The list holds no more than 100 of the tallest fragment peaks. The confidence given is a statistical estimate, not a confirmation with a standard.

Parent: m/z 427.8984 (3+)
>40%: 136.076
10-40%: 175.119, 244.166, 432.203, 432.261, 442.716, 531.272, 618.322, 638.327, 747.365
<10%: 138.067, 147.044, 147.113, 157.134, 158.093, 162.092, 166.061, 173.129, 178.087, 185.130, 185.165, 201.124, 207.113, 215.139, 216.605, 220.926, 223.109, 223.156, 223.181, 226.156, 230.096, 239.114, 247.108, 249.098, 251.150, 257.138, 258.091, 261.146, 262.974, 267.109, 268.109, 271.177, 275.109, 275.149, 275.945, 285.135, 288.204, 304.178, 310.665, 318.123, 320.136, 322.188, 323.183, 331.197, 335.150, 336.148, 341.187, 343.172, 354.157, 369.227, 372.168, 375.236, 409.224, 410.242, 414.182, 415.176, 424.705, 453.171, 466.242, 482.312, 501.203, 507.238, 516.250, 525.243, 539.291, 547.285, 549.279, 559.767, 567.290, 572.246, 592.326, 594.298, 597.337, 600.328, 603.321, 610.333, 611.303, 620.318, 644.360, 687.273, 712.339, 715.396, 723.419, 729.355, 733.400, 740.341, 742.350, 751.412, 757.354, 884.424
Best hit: HIASGTALVPC[+57.0215]R - 0.99
PTMs: carbamidomethylation on C11
Formula: C54H92N18O16S
Calculated mass: 1280.6659 Da
Share of listed intensity explained: 33%
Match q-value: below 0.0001
From protein: ATP-citrate synthase (A0A8R2R5N8)
Protein positions: 18-29
Protein's organism: Bombyx mori
Observed mass: 1280.673 Da
Residues the ladder does not order: H1-I2
Peaks accounted for: y1-NH3 158.093, y1 175.119, y3 2+ 216.605, a2 223.156, b2 251.150, b3-H2O 304.178, b7-H2O 2+ 310.665, y2-NH3 318.123, b3 322.188, y2 335.150, b4 409.224, y3-NH3 415.176, y3 432.203, b5 466.242, y4 531.272, a6 539.291, b6-H2O 549.279, b6 567.290, a7 610.333, b7-H2O 620.318, b7 638.327, y5 644.360, y6 715.396, a8 723.419, b8-H2O 733.400, b8 751.412

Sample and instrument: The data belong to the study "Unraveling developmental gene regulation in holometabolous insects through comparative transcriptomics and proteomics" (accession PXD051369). Taxonomy: Bombyx mori. Recorded for this sample: material: whole animal; time: pupa, day 3 post-pupation; stage: pupa. Proteolysis was carried out with trypsin. Mass spectrometer Orbitrap Exploris 480, fragmentation HCD.